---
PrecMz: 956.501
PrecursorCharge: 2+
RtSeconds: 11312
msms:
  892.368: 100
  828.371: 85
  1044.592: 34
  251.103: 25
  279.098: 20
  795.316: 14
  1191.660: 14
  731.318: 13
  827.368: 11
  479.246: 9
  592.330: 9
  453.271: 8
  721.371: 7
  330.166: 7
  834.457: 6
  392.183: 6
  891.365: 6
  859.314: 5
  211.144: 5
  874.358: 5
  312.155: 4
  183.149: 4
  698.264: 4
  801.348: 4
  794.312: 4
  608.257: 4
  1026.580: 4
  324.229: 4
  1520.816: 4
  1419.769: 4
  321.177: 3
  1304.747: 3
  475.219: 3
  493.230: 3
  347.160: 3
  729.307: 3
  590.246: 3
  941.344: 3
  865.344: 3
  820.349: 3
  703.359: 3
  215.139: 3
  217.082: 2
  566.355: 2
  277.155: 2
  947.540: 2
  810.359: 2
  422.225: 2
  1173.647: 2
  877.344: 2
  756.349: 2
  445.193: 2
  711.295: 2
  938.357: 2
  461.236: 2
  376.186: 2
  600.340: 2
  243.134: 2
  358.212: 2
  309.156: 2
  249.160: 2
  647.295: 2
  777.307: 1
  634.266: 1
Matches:
1. DYLTDLFPIIELGTSSK (99%)
Calculated mass: 1910.9877 Da | Bond coverage: 13 of 16 | Order taken from the database: D1-Y2, S15-K17
Ions assigned: {"a2": 251.103, "b2": 279.098, "int(LTD-H2O)": 312.155, "y3": 321.177, "int(PII)": 324.229, "int(LTD)": 330.166, "int(LFP)": 358.212, "int(DLF)": 376.186, "b3": 392.183, "y4": 422.225, "int(PIIE)": 453.271, "y5-H2O": 461.236, "b4-H2O": 475.219, "y5": 479.246, "b4": 493.230, "int(PIIEL)": 566.355, "b5-H2O": 590.246, "y6": 592.330, "b5": 608.257, "y7-H2O": 703.359, "y7": 721.371, "y8": 834.457, "y9": 947.540, "y10-H2O": 1026.580, "y10": 1044.592, "y11-H2O": 1173.647, "y11": 1191.660, "y12": 1304.747, "y13": 1419.769, "y14": 1520.816}

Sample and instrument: organism=Chlorobaculum tepidum TLS. Sample conditions: material: whole cell lysate; time: 40 hours post incubation. Enzymatic digestion was performed using trypsin. The method of fragmentation was HCD.